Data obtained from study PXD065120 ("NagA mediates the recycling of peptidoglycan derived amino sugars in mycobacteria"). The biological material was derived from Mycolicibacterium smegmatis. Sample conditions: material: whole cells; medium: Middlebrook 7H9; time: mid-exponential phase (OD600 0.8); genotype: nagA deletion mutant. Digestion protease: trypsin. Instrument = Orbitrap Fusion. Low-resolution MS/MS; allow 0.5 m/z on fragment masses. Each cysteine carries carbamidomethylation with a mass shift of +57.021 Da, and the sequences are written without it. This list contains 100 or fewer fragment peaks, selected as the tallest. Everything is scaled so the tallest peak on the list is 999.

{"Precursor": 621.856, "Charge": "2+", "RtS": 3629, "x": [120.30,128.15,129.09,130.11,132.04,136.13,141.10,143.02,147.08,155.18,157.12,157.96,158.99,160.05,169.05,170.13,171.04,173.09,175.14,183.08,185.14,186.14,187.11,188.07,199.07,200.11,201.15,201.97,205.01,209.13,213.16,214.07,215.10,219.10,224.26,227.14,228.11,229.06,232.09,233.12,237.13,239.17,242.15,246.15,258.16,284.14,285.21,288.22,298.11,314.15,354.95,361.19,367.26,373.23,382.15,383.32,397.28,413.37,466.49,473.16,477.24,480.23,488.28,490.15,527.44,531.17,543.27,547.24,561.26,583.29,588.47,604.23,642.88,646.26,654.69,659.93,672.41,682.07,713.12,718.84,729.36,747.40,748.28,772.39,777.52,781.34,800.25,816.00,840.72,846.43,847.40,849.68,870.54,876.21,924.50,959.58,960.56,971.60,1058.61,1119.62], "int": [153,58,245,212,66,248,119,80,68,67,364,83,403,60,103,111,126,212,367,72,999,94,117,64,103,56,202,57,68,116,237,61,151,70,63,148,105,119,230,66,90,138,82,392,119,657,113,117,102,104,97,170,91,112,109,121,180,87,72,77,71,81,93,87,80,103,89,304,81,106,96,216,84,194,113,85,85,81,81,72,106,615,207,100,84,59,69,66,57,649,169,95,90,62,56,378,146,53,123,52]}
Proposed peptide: ALVIVTVGEDAR
Confidence: 99%
Chemical formula: C54H95N15O18 | Bonds covered: 10 of 11 | Source protein: NAD(P)H dehydrogenase (Quinone) (MSMEI_0277, I7FCX0) | Position in protein: 150-161 | Precursor neutral mass: 1241.697 Da
Labelled peaks: 185.14 (b2); 284.14 (b3); 846.43 (y8); 747.40 (y7); 246.15 (y2); 959.58 (y9); 175.14 (y1); 157.12 (a2 or y1-H2O); 547.24 (y5); 748.28 (y7 isotope); 646.26 (y6); 397.28 (b4); 361.19 (y3); 847.40 (y8 isotope); 960.56 (y9 isotope); 1058.61 (y10); 729.36 (y7-H2O); 490.15 (y4); 480.23 (y9++); 473.16 (y4-NH3)